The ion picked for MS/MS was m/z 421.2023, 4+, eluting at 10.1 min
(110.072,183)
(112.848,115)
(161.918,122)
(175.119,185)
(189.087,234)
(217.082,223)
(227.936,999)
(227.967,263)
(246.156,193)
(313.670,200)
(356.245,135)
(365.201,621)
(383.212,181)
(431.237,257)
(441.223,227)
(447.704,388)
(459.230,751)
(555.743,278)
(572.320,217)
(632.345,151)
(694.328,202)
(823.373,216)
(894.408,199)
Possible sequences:
1. GRGSTISEAEC(+71.04)HHAR 70%
Marked peaks: 110.072 = imm. H | 175.119 = y1 | 189.087 = internal ST | 217.082 = internal SE | 246.156 = y2 | 383.212 = y3 | 431.237 = a5 | 441.223 = b5-H2O | 447.704 = y7^2+ | 459.230 = b5 | 555.743 = y9^2+ | 572.320 = b6 | 694.328 = y5 | 823.373 = y6 | 894.408 = y7

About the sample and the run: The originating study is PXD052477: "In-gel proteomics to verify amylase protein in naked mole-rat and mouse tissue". Species in the dataset: Mus musculus and Heterocephalus glaber. Recorded for this sample: extract: in-gel tryptic digest. Protease used: trypsin. For these measurements the instrument was Orbitrap Exploris 480 and fragmentation was done by HCD.